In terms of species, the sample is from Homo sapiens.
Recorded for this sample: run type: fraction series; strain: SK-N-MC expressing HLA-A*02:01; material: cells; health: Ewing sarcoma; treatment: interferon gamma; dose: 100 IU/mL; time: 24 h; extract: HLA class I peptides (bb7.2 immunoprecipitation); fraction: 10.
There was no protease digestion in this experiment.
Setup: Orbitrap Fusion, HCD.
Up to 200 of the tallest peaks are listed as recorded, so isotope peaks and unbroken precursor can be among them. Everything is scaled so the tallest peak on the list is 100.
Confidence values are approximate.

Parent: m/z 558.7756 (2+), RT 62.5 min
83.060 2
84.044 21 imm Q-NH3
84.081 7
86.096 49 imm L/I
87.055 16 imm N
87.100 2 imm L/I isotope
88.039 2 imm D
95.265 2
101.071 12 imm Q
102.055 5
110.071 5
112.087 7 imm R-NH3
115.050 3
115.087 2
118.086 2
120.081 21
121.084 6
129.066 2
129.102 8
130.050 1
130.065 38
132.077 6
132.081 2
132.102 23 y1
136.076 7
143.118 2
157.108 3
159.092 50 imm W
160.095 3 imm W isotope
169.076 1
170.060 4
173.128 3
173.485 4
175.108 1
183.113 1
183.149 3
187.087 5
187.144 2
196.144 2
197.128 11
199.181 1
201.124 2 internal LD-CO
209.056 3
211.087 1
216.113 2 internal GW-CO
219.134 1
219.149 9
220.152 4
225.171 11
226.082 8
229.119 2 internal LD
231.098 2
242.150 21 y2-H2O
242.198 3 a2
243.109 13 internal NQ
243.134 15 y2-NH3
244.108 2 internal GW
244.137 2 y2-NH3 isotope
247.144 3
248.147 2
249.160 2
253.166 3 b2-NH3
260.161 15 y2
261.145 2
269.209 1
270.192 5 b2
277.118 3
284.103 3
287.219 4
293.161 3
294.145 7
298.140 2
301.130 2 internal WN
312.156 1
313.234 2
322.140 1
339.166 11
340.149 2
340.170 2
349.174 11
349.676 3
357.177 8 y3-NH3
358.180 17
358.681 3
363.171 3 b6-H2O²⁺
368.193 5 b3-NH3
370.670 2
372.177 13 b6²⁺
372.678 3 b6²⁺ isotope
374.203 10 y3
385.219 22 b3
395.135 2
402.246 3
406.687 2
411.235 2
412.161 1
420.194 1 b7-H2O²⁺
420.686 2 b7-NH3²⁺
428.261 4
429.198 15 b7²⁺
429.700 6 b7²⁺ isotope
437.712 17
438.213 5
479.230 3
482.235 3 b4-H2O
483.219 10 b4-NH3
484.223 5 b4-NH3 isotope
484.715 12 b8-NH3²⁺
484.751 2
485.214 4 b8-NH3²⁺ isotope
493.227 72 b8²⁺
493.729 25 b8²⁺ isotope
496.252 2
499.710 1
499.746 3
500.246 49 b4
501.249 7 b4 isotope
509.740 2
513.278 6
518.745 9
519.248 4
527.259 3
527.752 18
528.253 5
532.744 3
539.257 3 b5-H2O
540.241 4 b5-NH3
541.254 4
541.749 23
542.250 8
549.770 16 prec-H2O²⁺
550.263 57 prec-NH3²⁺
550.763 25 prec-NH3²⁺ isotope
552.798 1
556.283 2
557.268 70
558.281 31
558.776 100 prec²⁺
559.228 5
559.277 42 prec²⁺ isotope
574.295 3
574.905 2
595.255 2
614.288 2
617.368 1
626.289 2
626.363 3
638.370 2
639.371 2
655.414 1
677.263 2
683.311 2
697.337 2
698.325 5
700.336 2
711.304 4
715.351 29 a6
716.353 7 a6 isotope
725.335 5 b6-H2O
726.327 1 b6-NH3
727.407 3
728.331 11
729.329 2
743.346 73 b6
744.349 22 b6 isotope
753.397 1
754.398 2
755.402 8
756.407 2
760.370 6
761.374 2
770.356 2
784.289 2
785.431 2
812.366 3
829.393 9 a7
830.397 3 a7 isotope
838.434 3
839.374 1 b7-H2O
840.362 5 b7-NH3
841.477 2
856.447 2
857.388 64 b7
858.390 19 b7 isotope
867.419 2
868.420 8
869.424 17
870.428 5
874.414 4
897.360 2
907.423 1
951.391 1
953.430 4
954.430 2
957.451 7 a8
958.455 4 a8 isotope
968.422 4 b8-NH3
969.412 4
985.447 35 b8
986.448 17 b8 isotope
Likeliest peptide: RLDDGWNQI
How sure: very strong, 99%
Alternative assignments: n/a
PTMs: none
Elemental formula: C48H73N15O16
Precursor error: +0.6 ppm
Share of listed intensity explained: 62%
Bond coverage: 6 of 8
Order not fixed by the main ion series: R1-L2, G5-W6
Looks chimeric with: RIQDLETEL (2+), giving 261.15 -> y2, 513.28 -> b4, 626.36 -> b5, 755.40 -> b6, 856.45 -> b7